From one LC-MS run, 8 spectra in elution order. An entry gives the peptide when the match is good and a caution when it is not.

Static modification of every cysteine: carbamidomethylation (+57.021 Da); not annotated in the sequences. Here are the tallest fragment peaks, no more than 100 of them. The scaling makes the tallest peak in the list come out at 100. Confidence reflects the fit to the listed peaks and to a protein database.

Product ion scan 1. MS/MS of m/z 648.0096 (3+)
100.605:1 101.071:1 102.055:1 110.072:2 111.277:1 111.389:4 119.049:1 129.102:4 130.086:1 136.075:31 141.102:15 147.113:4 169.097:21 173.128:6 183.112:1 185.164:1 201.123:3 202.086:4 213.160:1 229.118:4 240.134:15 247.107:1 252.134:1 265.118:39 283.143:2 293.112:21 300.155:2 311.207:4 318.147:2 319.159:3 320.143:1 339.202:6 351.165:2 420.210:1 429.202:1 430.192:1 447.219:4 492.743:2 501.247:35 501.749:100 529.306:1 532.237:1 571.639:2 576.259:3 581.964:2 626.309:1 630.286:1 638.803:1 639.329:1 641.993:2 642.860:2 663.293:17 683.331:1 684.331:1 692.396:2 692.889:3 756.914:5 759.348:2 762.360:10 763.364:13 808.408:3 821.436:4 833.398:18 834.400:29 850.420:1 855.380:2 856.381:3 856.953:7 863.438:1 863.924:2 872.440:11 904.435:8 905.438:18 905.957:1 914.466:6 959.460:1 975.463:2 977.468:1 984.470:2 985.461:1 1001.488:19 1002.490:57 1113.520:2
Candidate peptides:
* LDAEEVARGQGTGKPREK picked at isotope +1, probability 90%
Backbone bonds with an ion: 8 of 17
Fragment matches:
  147.11 y1
  529.31 y4
  642.86 y12^2
  692.40 y13^2
  756.91 y14^2
  821.44 y15^2
  856.95 y16^2
  571.64 y16^3
  914.47 y17^2
  229.12 b2
  300.16 b3
  429.20 b4
  129.10 y1-18
  130.09 y1-17
  905.96 y17-17^2
  201.12 a2
  641.99 precursor-17^3
  101.07 immonium Q
  102.06 immonium E

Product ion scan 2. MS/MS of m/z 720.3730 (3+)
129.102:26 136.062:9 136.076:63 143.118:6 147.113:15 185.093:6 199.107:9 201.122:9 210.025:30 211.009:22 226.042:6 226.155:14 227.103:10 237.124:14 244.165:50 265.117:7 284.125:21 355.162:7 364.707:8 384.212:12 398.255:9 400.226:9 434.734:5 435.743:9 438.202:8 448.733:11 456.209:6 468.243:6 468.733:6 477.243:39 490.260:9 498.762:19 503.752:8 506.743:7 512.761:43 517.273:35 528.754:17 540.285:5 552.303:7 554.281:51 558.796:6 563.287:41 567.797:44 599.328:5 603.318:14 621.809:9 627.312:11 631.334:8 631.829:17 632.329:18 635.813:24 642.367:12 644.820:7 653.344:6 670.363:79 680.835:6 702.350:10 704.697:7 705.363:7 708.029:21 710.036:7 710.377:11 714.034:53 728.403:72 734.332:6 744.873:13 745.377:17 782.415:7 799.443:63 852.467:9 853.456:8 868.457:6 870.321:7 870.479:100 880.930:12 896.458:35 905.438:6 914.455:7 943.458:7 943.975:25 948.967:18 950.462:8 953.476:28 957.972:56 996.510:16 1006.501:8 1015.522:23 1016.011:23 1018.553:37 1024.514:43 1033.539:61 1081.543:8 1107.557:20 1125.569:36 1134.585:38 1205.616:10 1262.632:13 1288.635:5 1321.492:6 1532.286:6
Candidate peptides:
* LQRGGSAPEGATYAAPRGSSPK picked at isotope +1, probability 99%
Backbone bonds with an ion: 14 of 21
Fragment matches:
  147.11 y1
  244.17 y2
  728.40 y7
  364.71 y7^2
  799.44 y8
  400.23 y8^2
  870.48 y9
  435.74 y9^2
  1033.54 y10
  517.27 y10^2
  1134.59 y11
  567.80 y11^2
  1205.62 y12
  603.32 y12^2
  1262.63 y13
  631.83 y13^2
  744.87 y15^2
  880.93 y19^2
  398.26 b3
  599.33 b6
  670.36 b7
  384.21 b8^2
  896.46 b9
  448.73 b9^2
  953.48 b10
  477.24 b10^2
  1024.51 b11
  512.76 b11^2
  1125.57 b12
  563.29 b12^2
  1288.64 b13
  644.82 b13^2
  914.46 b19^2
  957.97 b20^2
  1006.50 b21^2
  129.10 y1-18
  226.16 y2-18
  782.42 y8-17
  852.47 y9-18
  853.46 y9-17
  1015.52 y10-18
  558.80 y11-18^2
  950.46 y20-17^2
  653.34 b7-17
  468.24 b10-18^2
  468.73 b10-17^2
  503.75 b11-18^2
  1107.56 b12-18
  554.28 b12-18^2
  635.81 b13-18^2
  948.97 b20-18^2
  642.37 a7
  868.46 a9
  714.03 precursor-18^3
  185.09 int. SP
  199.11 int. PE-28
  227.10 int. PE
  237.12 int. TY-28
  265.12 int. TY
  284.13 int. PEG
  355.16 int. APEG
  456.21 int. PEGAT
  136.08 immonium Y
  632.33 y13^2+i
  745.38 y15^2+i

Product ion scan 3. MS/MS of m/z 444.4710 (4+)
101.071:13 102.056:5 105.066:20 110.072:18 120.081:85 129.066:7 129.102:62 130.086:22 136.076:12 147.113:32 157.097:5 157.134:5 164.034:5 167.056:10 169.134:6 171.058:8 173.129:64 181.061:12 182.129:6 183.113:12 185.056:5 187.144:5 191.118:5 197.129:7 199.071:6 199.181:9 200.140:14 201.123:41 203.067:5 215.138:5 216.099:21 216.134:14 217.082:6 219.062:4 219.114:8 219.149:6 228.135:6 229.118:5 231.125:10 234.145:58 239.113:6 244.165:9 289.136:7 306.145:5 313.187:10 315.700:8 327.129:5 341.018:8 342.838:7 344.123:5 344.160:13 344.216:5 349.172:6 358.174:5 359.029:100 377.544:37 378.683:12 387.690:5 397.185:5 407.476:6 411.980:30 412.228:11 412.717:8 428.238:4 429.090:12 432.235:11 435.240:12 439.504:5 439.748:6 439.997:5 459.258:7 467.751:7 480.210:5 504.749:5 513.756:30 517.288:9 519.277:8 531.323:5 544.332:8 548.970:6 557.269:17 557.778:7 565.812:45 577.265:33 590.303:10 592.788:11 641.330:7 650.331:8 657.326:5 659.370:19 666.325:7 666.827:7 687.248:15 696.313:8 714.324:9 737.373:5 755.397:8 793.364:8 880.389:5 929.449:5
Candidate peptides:
* SQQVFASPSKHPMDSK picked at isotope +1, probability 99%
Backbone bonds with an ion: 13 of 15
Fragment matches:
  147.11 y1
  234.15 y2
  349.17 y3
  480.21 y4
  577.27 y5
  289.14 y5^2
  714.32 y6
  929.45 y8
  513.76 y9^2
  342.84 y9^3
  557.27 y10^2
  592.79 y11^2
  666.33 y12^2
  216.10 b2
  344.16 b3
  129.10 y1-18
  130.09 y1-17
  216.13 y2-18
  696.31 y6-18
  504.75 y9-18^2
  657.33 y12-18^2
  199.07 b2-17
  327.13 b3-17
  306.15 int. FAS
  313.19 int. PSK
  101.07 immonium Q
  110.07 immonium H
  120.08 immonium F
  666.83 y12^2+i

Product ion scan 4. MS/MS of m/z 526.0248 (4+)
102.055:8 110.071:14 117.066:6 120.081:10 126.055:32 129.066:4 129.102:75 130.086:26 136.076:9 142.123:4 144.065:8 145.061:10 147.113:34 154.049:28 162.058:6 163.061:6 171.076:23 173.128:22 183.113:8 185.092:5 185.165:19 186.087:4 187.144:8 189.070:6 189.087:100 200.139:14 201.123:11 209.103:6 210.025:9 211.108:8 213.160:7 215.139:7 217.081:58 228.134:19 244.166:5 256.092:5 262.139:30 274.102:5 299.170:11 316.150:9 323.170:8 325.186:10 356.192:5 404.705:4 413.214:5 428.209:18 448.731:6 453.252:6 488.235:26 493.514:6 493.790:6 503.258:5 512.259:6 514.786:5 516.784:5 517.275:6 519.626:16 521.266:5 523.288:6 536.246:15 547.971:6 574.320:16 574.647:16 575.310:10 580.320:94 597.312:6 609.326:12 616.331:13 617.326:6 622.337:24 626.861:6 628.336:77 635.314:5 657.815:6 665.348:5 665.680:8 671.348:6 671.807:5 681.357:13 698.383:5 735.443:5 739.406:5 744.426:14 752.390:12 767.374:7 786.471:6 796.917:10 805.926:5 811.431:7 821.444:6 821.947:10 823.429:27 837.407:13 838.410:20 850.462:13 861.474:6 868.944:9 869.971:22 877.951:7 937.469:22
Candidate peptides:
* SEGSPSQRLENAVKKPEDK picked at isotope +2, probability 99%
Backbone bonds with an ion: 11 of 18
Fragment matches:
  147.11 y1
  262.14 y2
  488.24 y4
  616.33 y5
  744.43 y6
  514.79 y9^2
  821.44 y14^2
  547.97 y14^3
  869.97 y15^2
  580.32 y15^3
  609.33 y16^3
  628.34 y17^3
  671.35 y18^3
  217.08 b2
  274.10 b3
  129.10 y1-18
  130.09 y1-17
  861.47 y15-17^2
  256.09 b3-18
  189.09 a2
  521.27 precursor-17^4
  102.06 immonium E
  821.95 y14^2+i

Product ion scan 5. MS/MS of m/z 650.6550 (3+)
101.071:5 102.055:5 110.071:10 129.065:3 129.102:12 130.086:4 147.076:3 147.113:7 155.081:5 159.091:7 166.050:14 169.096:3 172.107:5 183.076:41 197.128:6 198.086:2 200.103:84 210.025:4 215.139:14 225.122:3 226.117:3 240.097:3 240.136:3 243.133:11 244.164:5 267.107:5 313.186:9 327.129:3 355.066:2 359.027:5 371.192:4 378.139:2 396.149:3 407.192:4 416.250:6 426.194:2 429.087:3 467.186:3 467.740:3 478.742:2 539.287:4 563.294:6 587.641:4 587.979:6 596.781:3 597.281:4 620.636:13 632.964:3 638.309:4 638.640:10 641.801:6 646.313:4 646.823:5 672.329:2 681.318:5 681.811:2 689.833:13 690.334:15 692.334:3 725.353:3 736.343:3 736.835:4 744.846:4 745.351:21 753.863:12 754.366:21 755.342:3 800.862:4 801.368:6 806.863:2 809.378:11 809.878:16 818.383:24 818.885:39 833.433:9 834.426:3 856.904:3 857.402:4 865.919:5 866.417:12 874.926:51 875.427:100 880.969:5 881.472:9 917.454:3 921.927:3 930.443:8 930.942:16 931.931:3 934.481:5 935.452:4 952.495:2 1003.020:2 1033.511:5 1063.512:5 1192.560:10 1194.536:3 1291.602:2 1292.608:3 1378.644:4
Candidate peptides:
* AQLEQSVEENKERMEK picked at isotope +2, probability 99%
Backbone bonds with an ion: 12 of 15
Fragment matches:
  147.11 y1
  407.19 y3
  563.29 y4
  692.33 y5
  934.48 y7
  467.74 y7^2
  1063.51 y8
  1192.56 y9
  596.78 y9^2
  646.31 y10^2
  1378.64 y11
  689.83 y11^2
  753.86 y12^2
  818.38 y13^2
  874.93 y14^2
  200.10 b2
  313.19 b3
  129.10 y1-18
  130.09 y1-17
  917.45 y7-17
  681.32 y11-17^2
  745.35 y12-17^2
  809.38 y13-18^2
  809.88 y13-17^2
  865.92 y14-18^2
  866.42 y14-17^2
  930.44 y15-17^2
  183.08 b2-17
  172.11 a2
  215.14 int. LE-28
  225.12 int. LE-18
  243.13 int. LE
  371.19 int. QLE
  101.07 immonium Q
  102.06 immonium E
  597.28 y9^2+i
  690.33 y11^2+i
  754.37 y12^2+i
  818.89 y13^2+i
  875.43 y14^2+i
  930.94 y15-17^2+i

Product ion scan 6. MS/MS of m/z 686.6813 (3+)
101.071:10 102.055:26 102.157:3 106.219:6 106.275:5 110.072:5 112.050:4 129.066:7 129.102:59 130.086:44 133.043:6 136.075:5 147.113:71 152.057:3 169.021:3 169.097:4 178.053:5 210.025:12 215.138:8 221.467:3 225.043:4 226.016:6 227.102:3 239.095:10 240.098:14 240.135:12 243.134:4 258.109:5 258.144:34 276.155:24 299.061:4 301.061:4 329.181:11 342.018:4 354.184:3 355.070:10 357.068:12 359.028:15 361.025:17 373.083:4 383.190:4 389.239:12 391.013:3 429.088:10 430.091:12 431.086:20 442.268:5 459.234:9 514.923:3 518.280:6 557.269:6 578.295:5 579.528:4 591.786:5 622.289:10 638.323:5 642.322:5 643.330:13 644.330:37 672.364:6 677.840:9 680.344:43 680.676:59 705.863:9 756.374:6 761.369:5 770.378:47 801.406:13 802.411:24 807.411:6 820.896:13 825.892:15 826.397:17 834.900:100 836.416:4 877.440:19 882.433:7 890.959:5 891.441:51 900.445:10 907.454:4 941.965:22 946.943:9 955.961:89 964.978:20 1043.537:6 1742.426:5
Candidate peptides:
* EQLQRDIQERNEEIEK picked at isotope +1, probability 98%
Backbone bonds with an ion: 10 of 15
Fragment matches:
  147.11 y1
  276.16 y2
  389.24 y3
  518.28 y4
  761.37 y6
  459.23 y7^2
  644.33 y10^2
  643.33 y15^3
  258.11 b2
  770.38 b6
  705.86 b11^2
  834.90 b13^2
  891.44 b14^2
  955.96 b15^2
  129.10 y1-18
  130.09 y1-17
  258.14 y2-18
  900.45 y7-17
  240.10 b2-18
  638.32 b5-17
  825.89 b13-18^2
  882.43 b14-18^2
  102.06 a1
  680.34 precursor-18^3
  680.68 precursor-17^3
  215.14 int. EI-28
  243.13 int. EI
  101.07 immonium Q
  826.40 b13-18^2+i

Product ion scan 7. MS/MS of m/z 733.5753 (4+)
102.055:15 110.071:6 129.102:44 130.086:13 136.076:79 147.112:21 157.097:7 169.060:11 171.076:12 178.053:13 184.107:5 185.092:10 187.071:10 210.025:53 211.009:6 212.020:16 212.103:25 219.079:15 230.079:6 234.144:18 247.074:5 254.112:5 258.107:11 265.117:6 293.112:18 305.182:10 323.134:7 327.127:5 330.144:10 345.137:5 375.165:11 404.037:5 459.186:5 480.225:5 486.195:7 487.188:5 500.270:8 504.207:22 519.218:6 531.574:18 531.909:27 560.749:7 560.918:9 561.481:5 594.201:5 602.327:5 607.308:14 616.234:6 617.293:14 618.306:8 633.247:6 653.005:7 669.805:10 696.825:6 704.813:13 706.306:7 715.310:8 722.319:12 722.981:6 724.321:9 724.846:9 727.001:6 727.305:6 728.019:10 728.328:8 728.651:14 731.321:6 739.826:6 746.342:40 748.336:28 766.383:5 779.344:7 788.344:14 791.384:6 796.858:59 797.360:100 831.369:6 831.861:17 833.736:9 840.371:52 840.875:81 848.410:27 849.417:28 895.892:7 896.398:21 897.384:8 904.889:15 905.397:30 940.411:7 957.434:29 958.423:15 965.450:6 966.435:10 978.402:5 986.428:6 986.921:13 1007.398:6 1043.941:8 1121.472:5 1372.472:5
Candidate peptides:
* DMKEIEPNYESPSSNNQDKDSSQASK picked at isotope +3, probability 60%
* DMKEIEPN[Deamidated]YESPSSNNQDKDSSQASK picked at isotope +2, probability 35%
Either deamidation, or the instrument picked a heavier isotope.
Fragment matches (top candidate):
  147.11 y1
  234.14 y2
  305.18 y3
  607.31 y6
  722.32 y7
  965.45 y9
  704.81 y13^2
  748.34 y14^2
  796.86 y15^2
  531.57 y15^3
  840.37 y16^2
  904.89 y17^2
  986.43 y18^2
  728.33 y20^3
  247.07 b2
  375.17 b3
  504.21 b4
  617.29 b5
  746.34 b6
  957.43 b8
  560.75 b9^2
  129.10 y1-18
  130.09 y1-17
  739.83 y14-17^2
  788.34 y15-17^2
  831.37 y16-18^2
  831.86 y16-17^2
  895.89 y17-18^2
  896.40 y17-17^2
  486.20 b4-18
  487.19 b4-17
  940.41 b8-17
  219.08 a2
  157.10 int. SP-28
  184.11 int. PN-28
  185.09 int. SP
  212.10 int. PN
  265.12 int. YE-28
  293.11 int. YE
  500.27 int. KEIE
  102.06 immonium E
  136.08 immonium Y
  531.91 y15^3+i
  797.36 y15^2+i
  840.88 y16^2+i
  905.40 y17^2+i
  986.92 y18^2+i

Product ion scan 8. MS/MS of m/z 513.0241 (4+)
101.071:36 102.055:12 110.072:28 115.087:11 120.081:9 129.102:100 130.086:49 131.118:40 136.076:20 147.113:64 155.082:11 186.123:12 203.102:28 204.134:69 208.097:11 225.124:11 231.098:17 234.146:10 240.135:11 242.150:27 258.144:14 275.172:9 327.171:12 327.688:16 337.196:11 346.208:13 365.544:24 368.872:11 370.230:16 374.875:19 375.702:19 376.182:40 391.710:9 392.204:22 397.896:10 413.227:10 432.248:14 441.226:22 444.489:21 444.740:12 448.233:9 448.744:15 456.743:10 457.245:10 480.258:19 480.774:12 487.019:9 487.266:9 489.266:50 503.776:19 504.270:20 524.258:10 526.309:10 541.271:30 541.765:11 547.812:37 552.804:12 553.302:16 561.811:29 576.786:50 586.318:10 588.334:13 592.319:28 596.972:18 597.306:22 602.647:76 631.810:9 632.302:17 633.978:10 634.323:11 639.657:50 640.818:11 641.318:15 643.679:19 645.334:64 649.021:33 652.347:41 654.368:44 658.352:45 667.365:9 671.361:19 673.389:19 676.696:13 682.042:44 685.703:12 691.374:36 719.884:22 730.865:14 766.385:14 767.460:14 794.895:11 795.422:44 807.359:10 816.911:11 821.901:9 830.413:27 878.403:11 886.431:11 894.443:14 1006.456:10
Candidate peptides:
* LQARGQLQAAESRYEAQK picked at isotope +2, probability 99%
Backbone bonds with an ion: 11 of 17
Fragment matches:
  147.11 y1
  275.17 y2
  346.21 y3
  441.23 y7^2
  541.27 y9^2
  576.79 y10^2
  640.82 y11^2
  602.65 y16^3
  645.33 y17^3
  242.15 b2
  526.31 b5
  654.37 b6
  327.69 b6^2
  767.46 b7
  634.32 b17^3
  129.10 y1-18
  130.09 y1-17
  258.14 y2-17
  457.25 y4-18
  631.81 y11-18^2
  632.30 y11-17^2
  225.12 b2-17
  413.23 int. QARG
  101.07 immonium Q
  102.06 immonium E
  136.08 immonium Y
  641.32 y11^2+i

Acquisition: Organism(s): Homo sapiens. Sarkosyl-insoluble pellets dissolved in hexafluoroisopropanol, dried, reduced/alkylated in urea, digested with Lys-C then trypsin, desalted on C18/Poros R3 stage tips; label-free LC-MS/MS on Q Exactive Plus Orbitrap. Recorded for this sample: material: brain; extract: sarkosyl-insoluble fraction; clinical group: Parkinson's disease; method: label-free LC-MS/MS, Q Exactive Plus. The proteins were cleaved with trypsin. Peptides were fragmented with HCD.